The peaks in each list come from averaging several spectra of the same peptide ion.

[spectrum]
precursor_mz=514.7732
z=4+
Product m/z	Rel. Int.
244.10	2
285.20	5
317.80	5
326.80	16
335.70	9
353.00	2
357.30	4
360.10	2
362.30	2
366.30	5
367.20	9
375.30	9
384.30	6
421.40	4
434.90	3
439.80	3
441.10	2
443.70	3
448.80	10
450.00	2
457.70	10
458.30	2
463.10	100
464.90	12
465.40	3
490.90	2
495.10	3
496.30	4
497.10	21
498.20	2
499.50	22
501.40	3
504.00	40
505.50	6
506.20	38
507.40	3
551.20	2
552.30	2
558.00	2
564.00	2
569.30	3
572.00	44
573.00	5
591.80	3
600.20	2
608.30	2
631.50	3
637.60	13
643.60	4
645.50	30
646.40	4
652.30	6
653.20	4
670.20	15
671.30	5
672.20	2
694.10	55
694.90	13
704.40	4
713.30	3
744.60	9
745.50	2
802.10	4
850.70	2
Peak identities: 244.10 [y2 +PK]; 713.30 [y6]; 464.90 [y8++ +SK]; 572.00 [y10++ +DV]; 645.50 [y11++ +F]; 694.10 [y12++ +P]; 463.10 [y12+++]; 744.60 [y13++ +T]; 802.10 [y14++ +D]; 367.20 [b3 +KHT]; 569.30 [b5 +SD]; 670.20 [b6 +T]; 335.70 [b6++]; 457.70 [b8++ +PF]; 652.30 [b6-H2O]; 506.20 [b9-H2O++]; 448.80 [b12+++ or b8-H2O++]; 637.60 [b17+++ or y17-H2O+++]; 671.30 [b6 isotope]
Shortlist:
  KHTSDTPFDVSKLNELPK | 99%
Mods: none; Chemical formula: C91H146N24O30; Bonds covered: 9 of 17; Protein match: L-asparaginase 2 (ansB, P00805); Residues: 218-235

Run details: Source organism: Escherichia coli. Spectra were acquired by CID fragmentation. Low-resolution MS/MS; allow 0.5 m/z on fragment masses.